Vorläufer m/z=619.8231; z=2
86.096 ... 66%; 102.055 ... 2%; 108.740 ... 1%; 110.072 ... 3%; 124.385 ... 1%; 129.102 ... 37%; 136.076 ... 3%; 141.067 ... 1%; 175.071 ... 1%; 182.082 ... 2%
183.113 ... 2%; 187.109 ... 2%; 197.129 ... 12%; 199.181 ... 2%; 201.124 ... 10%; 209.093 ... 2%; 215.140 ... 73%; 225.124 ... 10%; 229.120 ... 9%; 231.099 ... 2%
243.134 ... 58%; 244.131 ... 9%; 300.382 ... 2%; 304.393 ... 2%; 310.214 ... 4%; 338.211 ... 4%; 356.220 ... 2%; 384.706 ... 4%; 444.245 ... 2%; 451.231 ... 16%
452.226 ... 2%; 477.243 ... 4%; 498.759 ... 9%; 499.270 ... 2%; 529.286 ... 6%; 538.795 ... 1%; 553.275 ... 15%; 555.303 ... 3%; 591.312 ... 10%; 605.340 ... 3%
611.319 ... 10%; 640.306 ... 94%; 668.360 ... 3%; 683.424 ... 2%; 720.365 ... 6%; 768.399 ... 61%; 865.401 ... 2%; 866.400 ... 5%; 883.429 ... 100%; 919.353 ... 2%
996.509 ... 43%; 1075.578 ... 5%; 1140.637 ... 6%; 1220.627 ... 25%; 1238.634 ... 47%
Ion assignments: y1 (182.08) | y3 (452.23) | y4 (553.28) | y5 (640.31) | y6 (768.40) | y6²⁺ (384.71) | y7 (883.43) | y8 (996.51) | y8²⁺ (498.76) | y9²⁺ (555.30) | b2 (243.13) | b3 (356.22) | b8²⁺ (451.23) | b9²⁺ (529.29) | y7-NH3 (866.40) | b2-H2O (225.12) | b3-H2O (338.21) | b6-H2O (668.36) | a1 (102.06) | a2 (215.14) | precursor-NH3²⁺ (611.32) | precursor (1238.63) | internal-ID-CO (201.12) | internal-ID (229.12) | internal-DK (244.13) | internal-IDKS (444.25) | imm(L/I) (86.10) | imm(Y) (136.08)
Match: ELIDKSTNRY
Chance of being right: 99%
Modifications: none; Mass error: +1.1 ppm; Share of listed intensity explained: 82%; Bonds covered: 9 of 9; Source protein: Caspase recruitment domain-containing protein 8 (CARD8, Q9Y2G2)

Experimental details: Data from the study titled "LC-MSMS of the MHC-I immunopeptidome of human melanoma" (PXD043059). Organism: Homo sapiens. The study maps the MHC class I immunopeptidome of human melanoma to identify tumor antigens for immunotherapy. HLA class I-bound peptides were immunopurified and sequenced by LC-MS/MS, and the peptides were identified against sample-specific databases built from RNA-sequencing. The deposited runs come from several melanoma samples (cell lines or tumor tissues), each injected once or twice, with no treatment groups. The peptides were measured without protease digestion. The instrument was orbitrap.